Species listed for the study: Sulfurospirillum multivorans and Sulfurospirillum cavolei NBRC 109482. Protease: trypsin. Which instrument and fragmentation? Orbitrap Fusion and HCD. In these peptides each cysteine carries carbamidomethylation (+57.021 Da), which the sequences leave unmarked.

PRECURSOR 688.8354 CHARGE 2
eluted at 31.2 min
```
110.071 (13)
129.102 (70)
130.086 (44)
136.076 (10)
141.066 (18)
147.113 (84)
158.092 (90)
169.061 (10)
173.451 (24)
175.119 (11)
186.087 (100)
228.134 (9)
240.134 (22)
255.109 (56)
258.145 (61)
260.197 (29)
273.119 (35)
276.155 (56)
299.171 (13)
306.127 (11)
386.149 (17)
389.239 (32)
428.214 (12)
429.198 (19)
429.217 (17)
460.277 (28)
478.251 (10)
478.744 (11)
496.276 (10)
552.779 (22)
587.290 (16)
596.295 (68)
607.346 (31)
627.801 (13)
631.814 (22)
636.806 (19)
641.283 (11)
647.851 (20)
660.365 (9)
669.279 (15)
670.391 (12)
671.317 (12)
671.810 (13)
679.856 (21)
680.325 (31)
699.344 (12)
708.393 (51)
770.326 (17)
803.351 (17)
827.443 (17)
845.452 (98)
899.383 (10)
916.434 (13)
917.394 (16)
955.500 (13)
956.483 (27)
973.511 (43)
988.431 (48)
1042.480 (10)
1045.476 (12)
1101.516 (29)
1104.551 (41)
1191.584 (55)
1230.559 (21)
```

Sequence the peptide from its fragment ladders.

From precursor m/z 688.8354 and charge 2+, the neutral mass comes to 1375.656 Da.

Starting from water plus a proton (19.018), the y series reads from the C-terminus:
y1 147.113: +128.095 = K
y2 276.155: +129.042 = E
y3 389.239: +113.084 = L/I
y4 460.277: +71.038 = A
y5 607.346: +147.069 = F
y6 708.393: +101.047 = T
y7 845.452: +137.059 = H
y8 973.511: +128.059 = Q
y9 1104.551: +131.040 = M
y10 1191.584: +87.033 = S
MH+ minus the last y ion: 185.08 = possibly A + N, or G + Q

Reading the b ions from the N-terminus, with a proton (1.007) as the start:
b2 186.087: +185.080 = possibly A + N, or G + Q
b3 273.119: +87.032 = S
b(n) 669.279: +396.160 = a stretch that the mass alone does not identify
b(n) 770.326: +101.047 = T
b(n) 917.394: +147.068 = F
b(n) 988.431: +71.037 = A
b(n) 1101.516: +113.085 = L/I
b(n) 1230.559: +129.043 = E
Taking water and the last b ion from MH+ leaves 128.09 = K

That gives <gap 185.080>SMQHTFALEK; these steps do not settle the rest. Each L may be isoleucine.

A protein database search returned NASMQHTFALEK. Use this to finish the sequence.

185.080 Da is NA, whose residues add up to 185.080.
Calculated mass 1375.655 Da; observed 1375.656 Da.

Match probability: 99%
Peak identities: [(110.071, "imm(H)"), (129.102, "y1-H2O"), (130.086, "y1-NH3"), (147.113, "y1"), (158.092, "a2"), (169.061, "b2-NH3"), (186.087, "b2"), (255.109, "b3-H2O"), (258.145, "y2-H2O"), (273.119, "b3"), (276.155, "y2"), (386.149, "b4-H2O"), (389.239, "y3"), (460.277, "y4"), (478.251, "y8-H2O 2+"), (478.744, "y8-NH3 2+"), (552.779, "y9 2+"), (587.290, "y10-H2O 2+"), (596.295, "y10 2+"), (607.346, "y5"), (631.814, "y11 2+"), (641.283, "a6"), (669.279, "b6"), (680.325, "prec-NH3 2+"), (708.393, "y6"), (770.326, "b7"), (827.443, "y7-H2O"), (845.452, "y7"), (899.383, "b8-H2O"), (917.394, "b8"), (955.500, "y8-H2O"), (956.483, "y8-NH3"), (973.511, "y8"), (988.431, "b9"), (1101.516, "b10"), (1104.551, "y9"), (1191.584, "y10"), (1230.559, "b11")]